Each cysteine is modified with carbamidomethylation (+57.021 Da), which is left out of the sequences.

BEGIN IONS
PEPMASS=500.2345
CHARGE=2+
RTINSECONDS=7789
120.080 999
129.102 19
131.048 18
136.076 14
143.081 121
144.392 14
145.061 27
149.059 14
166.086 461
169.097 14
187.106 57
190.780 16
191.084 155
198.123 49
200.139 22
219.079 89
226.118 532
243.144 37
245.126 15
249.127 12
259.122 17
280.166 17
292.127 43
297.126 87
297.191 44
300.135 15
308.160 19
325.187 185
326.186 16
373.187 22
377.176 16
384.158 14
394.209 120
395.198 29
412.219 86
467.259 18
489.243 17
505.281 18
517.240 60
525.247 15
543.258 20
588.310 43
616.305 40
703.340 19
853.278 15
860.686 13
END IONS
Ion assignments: 166.086 [y1]; 297.126 [y2]; 384.158 [y3]; 145.061 [b2]; 292.127 [b3]; 517.240 [b5]; 616.305 [b6]; 703.340 [b7]; 489.243 [a5]; 588.310 [a6]; 169.097 [int. VS-H2O]; 187.106 [int. VS]; 191.084 [int. SM-CO]; 198.123 [int. PQ-CO]; 219.079 [int. SM]; 226.118 [int. PQ]; 245.126 [int. FP]; 325.187 [int. PQV]; 373.187 [int. FPQ]; 412.219 [int. PQVS]; 543.258 [int. PQVSM]; 120.080 [imm. F]
Peptide call: SGFPQVSMF, probability 0.99
Source protein: Histidine-rich glycoprotein (HRG, P04196) | Residues: 510-518 | Taxon: Homo sapiens | Residues the ladder does not order: S1-G2, P4-Q5

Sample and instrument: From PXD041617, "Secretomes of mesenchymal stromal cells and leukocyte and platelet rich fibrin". The specimen is from Homo sapiens. Proteins were proteolysed with trypsin. Setup: LTQ Orbitrap Elite, HCD.